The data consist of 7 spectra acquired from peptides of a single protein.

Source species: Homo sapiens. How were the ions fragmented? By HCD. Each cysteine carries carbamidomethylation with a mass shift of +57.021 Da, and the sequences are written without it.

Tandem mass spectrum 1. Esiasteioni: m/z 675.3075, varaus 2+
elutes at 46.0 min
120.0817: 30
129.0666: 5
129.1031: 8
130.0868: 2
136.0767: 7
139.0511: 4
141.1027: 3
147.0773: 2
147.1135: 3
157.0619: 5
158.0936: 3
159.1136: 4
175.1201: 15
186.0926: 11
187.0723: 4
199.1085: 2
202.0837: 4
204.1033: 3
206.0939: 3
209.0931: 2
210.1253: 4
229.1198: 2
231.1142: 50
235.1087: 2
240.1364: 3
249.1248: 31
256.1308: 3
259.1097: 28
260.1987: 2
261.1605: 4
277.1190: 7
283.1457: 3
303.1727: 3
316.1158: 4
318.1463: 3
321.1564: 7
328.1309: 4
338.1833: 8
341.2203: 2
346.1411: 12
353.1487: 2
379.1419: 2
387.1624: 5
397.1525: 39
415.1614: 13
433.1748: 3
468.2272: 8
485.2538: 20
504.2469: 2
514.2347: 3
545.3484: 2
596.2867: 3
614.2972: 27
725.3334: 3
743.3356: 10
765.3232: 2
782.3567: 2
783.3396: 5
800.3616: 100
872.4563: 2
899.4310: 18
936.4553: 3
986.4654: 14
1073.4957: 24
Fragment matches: 175.12 (y1 +R), 338.18 (y2 +Y), 485.25 (y3 +F), 614.30 (y4 +E), 743.34 (y5 +E), 800.36 (y6 +G), 899.43 (y7 +V), 986.47 (y8 +S), 1073.50 (y9 +S), 277.12 (b2 +EF), 158.09 (y1-NH3), 321.16 (y2-NH3), 468.23 (y3-NH3), 596.29 (y4-H2O), 725.33 (y5-H2O), 782.36 (y6-H2O), 783.34 (y6-NH3), 259.11 (b2-H2O), 346.14 (b3-H2O), 433.17 (b4-H2O), 249.12 (a2), 187.07 (internal GE), 235.11 (internal FS), 316.12 (internal GEE), 120.08 (imm F), 136.08 (imm Y)
Putative IDs: {"EFSSVGEEFYR": "99%"}

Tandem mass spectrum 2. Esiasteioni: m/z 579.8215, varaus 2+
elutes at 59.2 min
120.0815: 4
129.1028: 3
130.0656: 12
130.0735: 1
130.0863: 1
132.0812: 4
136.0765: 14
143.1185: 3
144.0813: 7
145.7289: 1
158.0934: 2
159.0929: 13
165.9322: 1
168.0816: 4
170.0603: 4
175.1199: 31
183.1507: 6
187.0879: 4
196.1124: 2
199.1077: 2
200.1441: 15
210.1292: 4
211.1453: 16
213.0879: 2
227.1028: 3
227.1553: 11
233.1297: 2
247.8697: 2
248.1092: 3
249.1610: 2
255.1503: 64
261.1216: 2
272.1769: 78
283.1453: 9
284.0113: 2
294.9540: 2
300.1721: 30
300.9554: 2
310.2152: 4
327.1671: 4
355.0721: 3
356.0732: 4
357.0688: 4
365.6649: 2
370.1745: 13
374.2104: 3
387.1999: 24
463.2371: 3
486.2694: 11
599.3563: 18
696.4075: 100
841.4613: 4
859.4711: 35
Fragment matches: 175.12 (y1 +R), 387.20 (y3 +PD), 486.27 (y4 +V), 599.36 (y5 +L), 696.41 (y6 +P), 859.47 (y7 +Y), 300.17 (b2 +WL), 463.24 (b3 +Y), 158.09 (y1-NH3), 370.17 (y3-NH3), 841.46 (y7-H2O), 272.18 (a2), 183.15 (internal PL-CO), 211.15 (internal PL), 213.09 (internal PD), 310.22 (internal PLV), 374.21 (internal LYP), 136.08 (imm Y), 159.09 (imm W)
Putative IDs: {"WLYPLVPDR": "99%"}

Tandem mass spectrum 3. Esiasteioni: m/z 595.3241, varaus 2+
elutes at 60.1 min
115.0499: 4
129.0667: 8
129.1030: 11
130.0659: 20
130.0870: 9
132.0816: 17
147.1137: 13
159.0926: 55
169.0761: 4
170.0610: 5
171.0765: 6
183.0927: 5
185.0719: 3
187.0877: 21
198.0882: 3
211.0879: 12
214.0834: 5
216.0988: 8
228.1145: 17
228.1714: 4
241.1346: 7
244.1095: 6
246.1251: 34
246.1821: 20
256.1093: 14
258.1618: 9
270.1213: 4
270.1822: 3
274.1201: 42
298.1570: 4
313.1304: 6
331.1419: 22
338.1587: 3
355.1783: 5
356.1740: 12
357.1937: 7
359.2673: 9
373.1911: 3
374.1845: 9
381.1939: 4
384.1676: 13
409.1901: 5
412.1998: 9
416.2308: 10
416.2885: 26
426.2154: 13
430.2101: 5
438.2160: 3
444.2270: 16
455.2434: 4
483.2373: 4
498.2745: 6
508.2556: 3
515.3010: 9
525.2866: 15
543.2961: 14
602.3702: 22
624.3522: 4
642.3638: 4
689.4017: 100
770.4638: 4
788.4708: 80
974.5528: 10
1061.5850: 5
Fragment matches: 147.11 (y1 +K), 246.18 (y2 +V), 359.27 (y3 +L), 416.29 (y4 +G), 602.37 (y5 +W), 689.40 (y6 +S), 788.47 (y7 +V), 974.55 (y8 +W), 1061.59 (y9 +S), 129.07 (b2 +GA), 216.10 (b3 +S), 129.10 (y1-H2O), 130.09 (y1-NH3), 228.17 (y2-H2O), 770.46 (y7-H2O), 198.09 (b3-H2O), 384.17 (b4-H2O), 483.24 (b5-H2O), 244.11 (internal WG), 246.13 (internal SW-CO), 256.11 (internal SW-H2O), 270.18 (internal GLV), 274.12 (internal SW), 313.13 (internal SWG-H2O), 331.14 (internal SWG), 355.18 (internal SWV-H2O), 357.19 (internal WGL), 373.19 (internal SWV), 430.21 (internal VSWG), 444.23 (internal ASWV), 159.09 (imm W)
Putative IDs: {"GASWVSWGLVK": "99%"}

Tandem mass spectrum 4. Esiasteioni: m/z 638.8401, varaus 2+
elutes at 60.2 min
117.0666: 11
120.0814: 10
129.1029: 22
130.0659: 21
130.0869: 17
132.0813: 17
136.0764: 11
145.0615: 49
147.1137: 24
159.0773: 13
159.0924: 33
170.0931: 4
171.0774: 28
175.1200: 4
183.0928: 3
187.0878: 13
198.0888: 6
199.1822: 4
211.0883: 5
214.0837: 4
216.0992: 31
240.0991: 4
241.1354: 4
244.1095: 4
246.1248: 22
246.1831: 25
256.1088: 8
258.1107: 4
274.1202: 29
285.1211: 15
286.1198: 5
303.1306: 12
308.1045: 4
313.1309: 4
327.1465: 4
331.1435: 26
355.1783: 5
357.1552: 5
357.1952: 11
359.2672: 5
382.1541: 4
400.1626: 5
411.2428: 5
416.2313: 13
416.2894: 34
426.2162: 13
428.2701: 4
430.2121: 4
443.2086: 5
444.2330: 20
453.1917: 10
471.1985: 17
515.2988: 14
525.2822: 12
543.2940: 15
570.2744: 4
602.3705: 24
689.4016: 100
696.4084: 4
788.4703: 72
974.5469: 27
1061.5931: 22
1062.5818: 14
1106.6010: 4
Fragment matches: 147.11 (y1 +K), 246.18 (y2 +V), 359.27 (y3 +L), 416.29 (y4 +G), 602.37 (y5 +W), 689.40 (y6 +S), 788.47 (y7 +V), 974.55 (y8 +W), 1061.59 (y9 +S), 145.06 (b2 +SG), 216.10 (b3 +A), 303.13 (b4 +S), 129.10 (y1-H2O), 130.09 (y1-NH3), 198.09 (b3-H2O), 285.12 (b4-H2O), 471.20 (b5-H2O), 570.27 (b6-H2O), 117.07 (a2), 159.08 (internal AS), 244.11 (internal WG), 246.12 (internal SW-CO), 256.11 (internal SW-H2O), 274.12 (internal SW), 313.13 (internal SWG-H2O), 331.14 (internal SWG), 357.20 (internal WGL), 430.21 (internal VSWG), 159.09 (imm W)
Putative IDs: {"SGASWVSWGLVK": "99%"}

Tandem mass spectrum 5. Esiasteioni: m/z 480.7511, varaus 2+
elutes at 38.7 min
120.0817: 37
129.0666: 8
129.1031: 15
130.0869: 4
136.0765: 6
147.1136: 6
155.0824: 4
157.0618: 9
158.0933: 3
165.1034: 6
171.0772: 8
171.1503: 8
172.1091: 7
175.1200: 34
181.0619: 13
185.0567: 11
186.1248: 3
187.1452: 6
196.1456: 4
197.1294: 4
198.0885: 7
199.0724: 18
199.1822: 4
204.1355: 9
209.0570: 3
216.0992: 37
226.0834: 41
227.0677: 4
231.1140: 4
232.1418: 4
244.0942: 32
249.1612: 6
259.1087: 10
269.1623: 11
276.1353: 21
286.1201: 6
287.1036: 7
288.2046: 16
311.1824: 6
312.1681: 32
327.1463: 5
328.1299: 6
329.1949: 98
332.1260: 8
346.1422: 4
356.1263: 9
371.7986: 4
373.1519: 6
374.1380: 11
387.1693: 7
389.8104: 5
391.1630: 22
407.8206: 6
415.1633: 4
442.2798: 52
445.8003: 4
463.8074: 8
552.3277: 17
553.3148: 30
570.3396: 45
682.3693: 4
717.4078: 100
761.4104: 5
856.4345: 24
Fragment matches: 175.12 (y1 +R), 232.14 (y2 +G), 329.19 (y3 +P), 442.28 (y4 +I), 570.34 (y5 +Q), 717.41 (y6 +F), 244.09 (b2 +NE), 391.16 (b3 +F), 158.09 (y1-NH3), 311.18 (y3-H2O), 312.17 (y3-NH3), 553.31 (y5-NH3), 226.08 (b2-H2O), 227.07 (b2-NH3), 373.15 (b3-H2O), 374.14 (b3-NH3), 216.10 (a2), 155.08 (internal PG), 276.14 (internal FQ), 120.08 (imm F)
Putative IDs: {"NEFQIPGR": "98%"}

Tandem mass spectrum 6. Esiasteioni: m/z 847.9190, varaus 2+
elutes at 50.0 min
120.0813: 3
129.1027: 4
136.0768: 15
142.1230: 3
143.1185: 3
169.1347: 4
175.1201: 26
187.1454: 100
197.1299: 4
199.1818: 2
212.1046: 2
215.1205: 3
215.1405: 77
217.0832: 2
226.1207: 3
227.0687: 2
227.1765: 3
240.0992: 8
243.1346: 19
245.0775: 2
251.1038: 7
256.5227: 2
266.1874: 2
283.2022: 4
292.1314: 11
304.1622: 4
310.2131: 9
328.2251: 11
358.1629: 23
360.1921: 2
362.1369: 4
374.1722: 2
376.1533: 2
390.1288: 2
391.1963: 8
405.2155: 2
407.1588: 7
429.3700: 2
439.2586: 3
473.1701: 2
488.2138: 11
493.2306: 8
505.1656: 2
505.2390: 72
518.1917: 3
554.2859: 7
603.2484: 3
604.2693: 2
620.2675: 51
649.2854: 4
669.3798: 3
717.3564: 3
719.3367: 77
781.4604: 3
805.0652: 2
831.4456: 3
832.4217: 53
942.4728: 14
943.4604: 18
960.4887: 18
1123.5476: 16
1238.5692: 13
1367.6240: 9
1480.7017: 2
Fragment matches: 175.12 (y1 +R), 304.16 (y2 +Q[Deamidated]), 391.20 (y3 +S), 505.24 (y4 +N), 620.27 (y5 +D), 719.34 (y6 +V), 832.42 (y7 +I), 960.49 (y8 +Q), 1123.55 (y9 +Y), 1238.57 (y10 +D), 1367.62 (y11 +E), 1480.70 (y12 +L), 215.14 (b2 +TL), 328.23 (b3 +L), 374.17 (y3-NH3), 488.21 (y4-NH3), 942.47 (y8-H2O), 943.46 (y8-NH3), 197.13 (b2-H2O), 310.21 (b3-H2O), 439.26 (b4-H2O), 554.29 (b5-H2O), 717.36 (b6-H2O), 187.15 (a2), 199.18 (internal LL-CO), 217.08 (internal SQ[Deamidated]), 227.07 (internal ED-H2O), 227.18 (internal LL), 243.13 (internal LE), 245.08 (internal ED), 292.13 (internal YQ), 358.16 (internal LED), 405.22 (internal YQI), 407.16 (internal DYQ), 136.08 (imm Y)
Putative IDs: {"TLLEDYQIVDNSQ[Deamidated]R": "99%"}

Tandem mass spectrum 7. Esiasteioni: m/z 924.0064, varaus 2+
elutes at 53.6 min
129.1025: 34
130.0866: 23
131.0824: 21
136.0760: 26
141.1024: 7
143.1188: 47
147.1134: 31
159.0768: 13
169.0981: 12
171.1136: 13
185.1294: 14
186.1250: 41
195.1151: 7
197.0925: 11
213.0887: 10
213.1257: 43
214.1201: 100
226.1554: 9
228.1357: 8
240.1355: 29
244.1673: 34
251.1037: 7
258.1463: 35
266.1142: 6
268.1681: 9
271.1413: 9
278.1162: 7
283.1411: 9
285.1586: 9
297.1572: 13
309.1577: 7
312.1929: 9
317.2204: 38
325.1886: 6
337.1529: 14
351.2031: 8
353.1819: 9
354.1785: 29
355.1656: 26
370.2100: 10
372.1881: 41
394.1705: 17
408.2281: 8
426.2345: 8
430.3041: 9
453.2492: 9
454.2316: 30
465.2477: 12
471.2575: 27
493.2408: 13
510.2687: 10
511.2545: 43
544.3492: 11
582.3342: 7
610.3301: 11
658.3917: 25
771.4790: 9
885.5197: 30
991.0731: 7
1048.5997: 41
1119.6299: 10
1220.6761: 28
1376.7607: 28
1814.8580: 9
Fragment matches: 147.11 (y1 +K), 317.22 (y3 +GI), 430.30 (y4 +I), 544.35 (y5 +N), 658.39 (y6 +N), 771.48 (y7 +I), 885.52 (y8 +N), 1119.63 (y10 +AY), 1220.68 (y11 +T), 1376.76 (y13 +GV), 159.08 (b2 +SA), 258.15 (b3 +V), 372.19 (b4 +N), 471.26 (b5 +V), 129.10 (y1-H2O), 130.09 (y1-NH3), 240.14 (b3-H2O), 354.18 (b4-H2O), 355.17 (b4-NH3), 453.25 (b5-H2O), 454.23 (b5-NH3), 510.27 (b6-H2O), 511.25 (b6-NH3), 131.08 (a2), 143.12 (internal AV-CO), 171.11 (internal AV), 186.13 (internal VN-CO), 214.12 (internal VN), 228.14 (internal NI), 271.14 (internal NVG), 278.12 (internal YN), 285.16 (internal AVN), 370.21 (internal VNVG), 136.08 (imm Y)
Putative IDs: {"SAVNVGVTAYNINNIGIK": "99%"}

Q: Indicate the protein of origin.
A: Spartin (SPART, Q8N0X7).

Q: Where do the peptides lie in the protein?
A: EFSSVGEEFYR (193-203), WLYPLVPDR (274-282), NEFQIPGR (346-353), SGASWVSWGLVK (429-440), GASWVSWGLVK (430-440), SAVNVGVTAYNINNIGIK (593-610), TLLEDYQIVDNSQR (623-636).

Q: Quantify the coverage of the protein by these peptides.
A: A total of 72 of 666 residues (11%).